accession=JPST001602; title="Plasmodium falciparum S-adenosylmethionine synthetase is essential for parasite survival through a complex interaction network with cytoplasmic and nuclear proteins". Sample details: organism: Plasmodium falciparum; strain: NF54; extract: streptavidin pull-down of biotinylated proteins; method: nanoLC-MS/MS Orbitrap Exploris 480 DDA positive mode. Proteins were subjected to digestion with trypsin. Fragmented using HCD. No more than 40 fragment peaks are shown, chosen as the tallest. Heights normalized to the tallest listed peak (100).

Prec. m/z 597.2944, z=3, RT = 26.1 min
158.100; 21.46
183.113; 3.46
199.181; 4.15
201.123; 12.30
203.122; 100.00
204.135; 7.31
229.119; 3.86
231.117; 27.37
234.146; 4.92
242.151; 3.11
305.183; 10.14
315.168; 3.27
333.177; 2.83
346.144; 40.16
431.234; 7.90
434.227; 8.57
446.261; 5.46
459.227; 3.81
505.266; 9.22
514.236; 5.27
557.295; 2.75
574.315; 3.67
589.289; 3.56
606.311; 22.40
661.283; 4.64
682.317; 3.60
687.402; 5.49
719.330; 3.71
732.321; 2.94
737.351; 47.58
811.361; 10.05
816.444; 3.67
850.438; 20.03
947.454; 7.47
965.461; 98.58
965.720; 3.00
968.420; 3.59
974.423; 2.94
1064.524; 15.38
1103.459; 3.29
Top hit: DITHSGAEYELQIEGK (probable)
Elemental formula: C77H120N20O29
Precursor mass error: +4.7 ppm
Intensity explained: 13%
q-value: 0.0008
Neutral mass: 1788.861 Da
Fragment annotation:
204.14 y2
333.18 y3
446.26 y4
574.32 y5
687.40 y6
816.44 y7
229.12 b2
682.32 b7
811.36 b8
974.42 b9
1103.46 b10
315.17 y3-H2O
557.30 y5-NH3
201.12 a2
Looks chimeric with: MVDIMTAEASK (2+, m/z 598.29): b2 231.12, y2 234.15, y3 305.18, b3 346.14, y4 434.23, b4 459.23, y6 606.31, y7 737.35, y8 850.44, y9 965.46, y10 1064.52